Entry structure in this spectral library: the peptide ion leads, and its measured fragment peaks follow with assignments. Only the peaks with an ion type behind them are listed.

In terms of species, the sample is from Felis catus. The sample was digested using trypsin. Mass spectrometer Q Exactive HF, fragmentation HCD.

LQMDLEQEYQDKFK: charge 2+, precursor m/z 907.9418
  129.103 Th, 6591 [y1-H2O]
  130.087 Th, 1075 [y1-NH3]
  136.076 Th, 2566 [imm Y]
  147.113 Th, 2406 [y1]
  201.123 Th, 1701 [int DL-CO]
  215.139 Th, 516 [int LE-CO]
  225.123 Th, 4196 [b2-NH3]
  229.118 Th, 1415 [int DL]
  240.098 Th, 952 [int EQ-H2O]
  242.150 Th, 9999 [b2]
  243.134 Th, 1033 [int LE]
  244.092 Th, 538 [int QD]
  244.130 Th, 1157 [int DK]
  247.075 Th, 1092 [int MD]
  258.109 Th, 1693 [int EQ]
  292.130 Th, 571 [int YQ]
  294.182 Th, 2976 [y2]
  358.159 Th, 555 [int DLE]
  360.158 Th, 1293 [int MDL]
  371.195 Th, 990 [int LEQ]
  372.188 Th, 471 [int QDK]
  373.187 Th, 1072 [b3]
  375.133 Th, 1173 [int QMD]
  407.159 Th, 497 [int YQD]
  421.169 Th, 496 [int QEY]
  422.278 Th, 2458 [y3]
  471.188 Th, 501 [b4-NH3]
  488.217 Th, 1600 [b4]
  537.305 Th, 1742 [y4]
  665.362 Th, 1560 [y5]
  828.426 Th, 2600 [y6]
  957.465 Th, 1456 [y7]
  1067.503 Th, 1439 [y8-H2O]
  1068.497 Th, 1925 [y8-NH3]
  1085.540 Th, 1968 [y8]
  1196.563 Th, 463 [y9-H2O]
  1197.553 Th, 495 [y9-NH3]
  1214.570 Th, 2401 [y9]
  1327.645 Th, 1468 [y10]
  1442.686 Th, 2339 [y11]
  1573.728 Th, 3591 [y12]
Probability: 0.99

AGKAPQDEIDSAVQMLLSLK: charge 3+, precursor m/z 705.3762
  147.113 Th, 5942 [y1]
  159.077 Th, 1346 [int SA]
  171.113 Th, 1622 [int AV]
  173.130 Th, 2125 [int LS-CO]
  186.124 Th, 3896 [int GK]
  200.140 Th, 1294 [int KA]
  201.124 Th, 3740 [int LS]
  217.136 Th, 1544 [int ML-CO]
  226.118 Th, 4016 [int PQ]
  228.135 Th, 4416 [int VQ]
  229.119 Th, 1551 [int ID]
  240.135 Th, 2229 [b3-NH3]
  245.076 Th, 1097 [int DE]
  245.132 Th, 1540 [int ML]
  257.160 Th, 1852 [b3]
  260.107 Th, 5200 [int QM]
  260.198 Th, 1578 [y2]
  274.103 Th, 1147 [int DSA]
  328.197 Th, 5444 [b4]
  334.675 Th, 1706 [b7²⁺]
  341.147 Th, 6249 [int PQD]
  347.230 Th, 9999 [y3]
  373.194 Th, 2149 [int QML]
  407.745 Th, 982 [y7-H2O²⁺]
  460.313 Th, 6576 [y4]
  470.189 Th, 5122 [int PQDE]
  553.312 Th, 1847 [b6]
  573.400 Th, 4416 [y5]
  583.273 Th, 1451 [b12-H2O²⁺]
  668.338 Th, 2016 [b7]
  698.297 Th, 1649 [int PQDEID]
  797.383 Th, 5551 [b8]
  815.483 Th, 2315 [y7-NH3]
  832.500 Th, 8193 [y7]
  910.473 Th, 1279 [b9]
  931.567 Th, 6323 [y8]
  1089.624 Th, 1391 [y10]
  1183.563 Th, 1256 [b12]
  1204.649 Th, 2232 [y11]
Probability: 0.99

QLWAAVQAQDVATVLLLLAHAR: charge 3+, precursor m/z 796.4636
  175.120 Th, 2361 [y1]
  201.125 Th, 1911 [int TV]
  214.155 Th, 9999 [a2]
  242.151 Th, 2971 [b2]
  383.215 Th, 3222 [y3]
  411.204 Th, 5834 [b3-NH3]
  428.227 Th, 2959 [b3]
  454.254 Th, 3513 [y4]
  482.238 Th, 2917 [b4-NH3]
  567.334 Th, 5776 [y5]
  570.299 Th, 2134 [b5]
  651.354 Th, 1820 [b6-H2O]
  680.420 Th, 7074 [y6]
  793.511 Th, 5707 [y7]
  906.591 Th, 3435 [y8]
  1106.706 Th, 7909 [y10]
  1177.743 Th, 7724 [y11]
Probability: 0.99

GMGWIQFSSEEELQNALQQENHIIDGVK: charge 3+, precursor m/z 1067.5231
  147.113 Th, 2412 [y1]
  159.092 Th, 9999 [imm W]
  161.075 Th, 901 [a2]
  189.070 Th, 948 [b2]
  199.070 Th, 835 [int SE-H2O]
  199.181 Th, 1501 [int II-CO]
  216.114 Th, 3200 [int GW-CO]
  217.081 Th, 1006 [int SE]
  227.176 Th, 2032 [int II]
  242.150 Th, 2411 [int IQ]
  244.109 Th, 4001 [int GW]
  246.091 Th, 1271 [b3]
  257.125 Th, 1559 [int QQ]
  303.203 Th, 2824 [y3]
  346.125 Th, 856 [int SEE]
  356.193 Th, 1144 [int LQN]
  404.176 Th, 4079 [a4]
  418.231 Th, 1907 [y4]
  432.171 Th, 1985 [b4]
  475.168 Th, 642 [int SEEE]
  500.238 Th, 654 [int EELQ]
  517.262 Th, 1051 [a5]
  531.315 Th, 1930 [y5]
  545.254 Th, 709 [b5]
  644.402 Th, 1011 [y6]
  781.464 Th, 1163 [y7]
  895.505 Th, 904 [y8]
  1024.550 Th, 831 [y9]
  1135.572 Th, 823 [y10-NH3]
  1152.611 Th, 1059 [y10]
  1263.625 Th, 1276 [y11-NH3]
  1280.663 Th, 831 [y11]
  1393.748 Th, 1233 [y12]
  1464.788 Th, 861 [y13]
  1578.831 Th, 1351 [y14]
  1689.854 Th, 670 [y15-NH3]
Probability: 0.99